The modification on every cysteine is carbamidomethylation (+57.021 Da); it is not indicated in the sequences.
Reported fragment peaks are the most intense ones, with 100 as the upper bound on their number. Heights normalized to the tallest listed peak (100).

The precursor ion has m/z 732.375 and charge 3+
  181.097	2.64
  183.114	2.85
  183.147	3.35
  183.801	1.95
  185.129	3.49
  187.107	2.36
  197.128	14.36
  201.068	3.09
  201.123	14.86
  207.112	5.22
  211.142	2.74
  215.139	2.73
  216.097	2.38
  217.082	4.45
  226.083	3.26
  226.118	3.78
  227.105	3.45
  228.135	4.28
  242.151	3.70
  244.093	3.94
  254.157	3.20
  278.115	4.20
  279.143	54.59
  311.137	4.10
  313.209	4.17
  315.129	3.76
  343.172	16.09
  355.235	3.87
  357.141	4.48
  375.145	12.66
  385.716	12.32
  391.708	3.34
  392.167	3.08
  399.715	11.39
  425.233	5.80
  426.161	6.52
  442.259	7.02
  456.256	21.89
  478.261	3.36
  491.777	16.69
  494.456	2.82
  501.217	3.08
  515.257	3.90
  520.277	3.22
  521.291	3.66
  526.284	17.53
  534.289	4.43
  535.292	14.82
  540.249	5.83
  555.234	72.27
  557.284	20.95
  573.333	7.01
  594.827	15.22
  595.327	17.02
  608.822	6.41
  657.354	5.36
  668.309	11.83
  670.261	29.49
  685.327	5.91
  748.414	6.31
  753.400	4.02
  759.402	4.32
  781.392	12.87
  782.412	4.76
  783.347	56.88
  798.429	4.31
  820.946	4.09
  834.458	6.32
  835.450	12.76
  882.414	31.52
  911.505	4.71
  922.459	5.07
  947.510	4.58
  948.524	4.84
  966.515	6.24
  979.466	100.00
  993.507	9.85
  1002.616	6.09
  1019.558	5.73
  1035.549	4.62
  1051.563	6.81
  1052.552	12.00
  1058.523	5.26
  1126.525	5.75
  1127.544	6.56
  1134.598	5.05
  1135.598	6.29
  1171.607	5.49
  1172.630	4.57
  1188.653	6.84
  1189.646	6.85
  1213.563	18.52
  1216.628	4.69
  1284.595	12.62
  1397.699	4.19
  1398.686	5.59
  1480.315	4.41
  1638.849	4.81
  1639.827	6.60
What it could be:
- RREDQLLASFPVLDYCGR: high
Modifications: only the fixed ones | Explained intensity: 69% | Bonds covered: 14 of 17 | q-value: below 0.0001 | Source protein: Uncharacterized protein (LMXM_29_3680, E9B1E2) | Protein positions: 44-61 | Taxon: Leishmania mexicana | Order taken from the database: C16-R18
Explained peaks: 185.129 -> LA internal; 197.128 -> PV internal; 216.097 -> DQ-28 internal; 242.151 -> QL internal; 244.093 -> DQ internal; 278.115 -> y4^2+; 279.143 -> b4^2+; 313.209 -> b2; 343.172 -> b5^2+; 355.235 -> QLL internal; 375.145 -> y3-17; 392.167 -> y3; 399.715 -> b6^2+; 425.233 -> b3-17; 442.259 -> b3; 456.256 -> b7^2+; 491.777 -> b8^2+; 526.284 -> b9-18^2+; 535.292 -> b9^2+; 540.249 -> b4-17; 555.234 -> y4; 557.284 -> b4; 608.822 -> b10^2+; 657.354 -> b11^2+; 668.309 -> b5-17; 670.261 -> y5; 685.327 -> b5; 781.392 -> b6-17; 783.347 -> y6; 798.429 -> b6; 820.946 -> b14^2+; 882.414 -> y7; 911.505 -> b7; 979.466 -> y8; 1051.563 -> b9-18; 1052.552 -> b9-17; 1126.525 -> y9; 1188.653 -> a10; 1189.646 -> a10 isotope; 1213.563 -> y10; 1216.628 -> b10; 1284.595 -> y11; 1397.699 -> y12; 1638.849 -> y14

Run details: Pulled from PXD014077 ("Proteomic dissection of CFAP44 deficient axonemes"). Species of origin: Leishmania mexicana MHOM/GT/2001/U1103. Sample details: strain: MHOM/GT/2001/U1103 Cas9 T7; material: flagellar skeletons (axonemes) of promastigotes; genotype: parental (Cas9 T7); extract: detergent- and salt-insoluble flagellar skeleton fraction. The protein sample was treated with trypsin for digestion. MS2 spectra: HCD, acquired on Q Exactive.